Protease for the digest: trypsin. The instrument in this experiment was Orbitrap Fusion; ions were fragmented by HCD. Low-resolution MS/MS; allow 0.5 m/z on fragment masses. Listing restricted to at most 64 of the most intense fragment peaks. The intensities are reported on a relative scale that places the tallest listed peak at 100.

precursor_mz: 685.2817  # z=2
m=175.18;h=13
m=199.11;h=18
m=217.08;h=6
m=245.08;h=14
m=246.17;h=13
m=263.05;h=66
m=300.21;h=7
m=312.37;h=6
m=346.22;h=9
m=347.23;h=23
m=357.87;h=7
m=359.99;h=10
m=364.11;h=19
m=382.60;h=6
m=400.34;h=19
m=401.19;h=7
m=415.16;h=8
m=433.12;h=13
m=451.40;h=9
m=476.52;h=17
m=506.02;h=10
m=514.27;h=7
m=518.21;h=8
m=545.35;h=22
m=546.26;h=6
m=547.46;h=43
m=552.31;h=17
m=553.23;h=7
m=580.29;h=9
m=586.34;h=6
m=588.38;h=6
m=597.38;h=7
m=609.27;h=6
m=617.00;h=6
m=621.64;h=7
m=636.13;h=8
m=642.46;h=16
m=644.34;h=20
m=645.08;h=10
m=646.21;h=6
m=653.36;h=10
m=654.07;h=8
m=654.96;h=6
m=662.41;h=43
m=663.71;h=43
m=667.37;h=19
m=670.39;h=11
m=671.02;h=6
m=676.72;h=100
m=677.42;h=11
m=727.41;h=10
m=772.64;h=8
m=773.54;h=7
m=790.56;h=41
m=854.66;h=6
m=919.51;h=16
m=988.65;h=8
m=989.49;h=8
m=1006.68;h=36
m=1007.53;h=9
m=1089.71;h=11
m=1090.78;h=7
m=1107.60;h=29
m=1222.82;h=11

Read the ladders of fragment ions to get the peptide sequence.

The precursor at m/z 685.2817 with charge 2+ has a neutral mass of 1368.549 Da.

The y series is read from the C-terminus and starts from water plus a proton (19.018):
y1 175.18: +156.16 = R
y3 347.23: +172.05 = tentatively A + T, or D + G, order unknown
y4 476.52: +129.29 = E
y5 547.46: +70.94 = A
y6 662.41: +114.95 = D
y7 790.56: +128.15 = K/Q
y8 919.51: +128.95 = E
y9 1006.68: +87.17 = S
y10 1107.60: +100.92 = T
y11 1222.82: +115.22 = D
MH+ minus the last y ion: 146.74 = a gap consistent with F, or M(+15.99)

Start at 1.007 (a proton) and follow the b series from the N-terminus:
b2 263.05: +262.04 = tentatively D + F, or D + M(+15.99), or M + M, or V + Y, order unknown
b3 364.11: +101.06 = T
b5 580.29: +216.18 = tentatively D + T, or E + S, order unknown

Together the steps give [146.74]DTSE(K/Q)DAE[172.05]R, with each open stretch written as its mass.

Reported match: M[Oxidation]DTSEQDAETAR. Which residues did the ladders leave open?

M[Oxidation] accounts for the 146.74 gap (calc. 147.035).
TA accounts for the 172.05 gap (calc. 172.085).
Peptide mass: 1368.546 Da (calculated).

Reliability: secure
Marked peaks: 175.18 [y1]; 245.08 [b2-H2O]; 263.05 [b2]; 346.22 [b3-H2O]; 347.23 [y3]; 364.11 [b3]; 433.12 [b4-H2O]; 451.40 [b4 or y8-H2O^2]; 476.52 [y4]; 547.46 [y5]; 552.31 [a5]; 580.29 [b5]; 644.34 [y6-H2O]; 662.41 [y6]; 676.72 [parent-H2O^2]; 790.56 [y7]; 919.51 [y8]; 988.65 [y9-H2O]; 1006.68 [y9]; 1007.53 [y9 iso1]; 1107.60 [y10]; 1222.82 [y11]